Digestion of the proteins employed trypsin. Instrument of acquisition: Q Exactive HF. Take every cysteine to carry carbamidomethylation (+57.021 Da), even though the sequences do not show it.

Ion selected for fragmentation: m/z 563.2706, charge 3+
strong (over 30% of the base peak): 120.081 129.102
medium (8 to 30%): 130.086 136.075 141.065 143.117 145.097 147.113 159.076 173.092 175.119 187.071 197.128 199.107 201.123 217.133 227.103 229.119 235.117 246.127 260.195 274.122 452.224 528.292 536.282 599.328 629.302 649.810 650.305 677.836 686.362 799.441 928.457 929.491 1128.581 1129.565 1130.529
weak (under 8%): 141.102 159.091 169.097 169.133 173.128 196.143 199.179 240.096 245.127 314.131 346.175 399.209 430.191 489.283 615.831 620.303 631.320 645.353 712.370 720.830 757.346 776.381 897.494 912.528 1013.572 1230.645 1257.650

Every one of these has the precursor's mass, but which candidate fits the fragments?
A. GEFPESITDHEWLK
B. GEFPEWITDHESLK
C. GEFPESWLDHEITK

A, GEFPESITDHEWLK. Matched b and y ions stand at 8 for A, 6 for B and 6 for C.

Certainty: high
Fragment annotation: 147.113 (y1), 260.195 (y2), 712.370 (y5), 928.457 (y7), 1128.581 (y9), 629.302 (y10++), 677.836 (y11++), 452.224 (y11+++), 187.071 (b2), 129.102 (y1-H2O), 130.086 (y1-NH3), 620.303 (y10-H2O++), 159.076 (a2), 120.081 (imm F), 159.091 (imm W)
Further peaks fit a co-eluting peptide: TAEQPFTILSAPHFK, 3+, precursor 562.97. Ions: 173.092 (b2), 430.191 (b4), 528.292 (y4), 599.328 (y5), 686.362 (y6), 799.441 (y7), 912.528 (y8), 1013.572 (y9)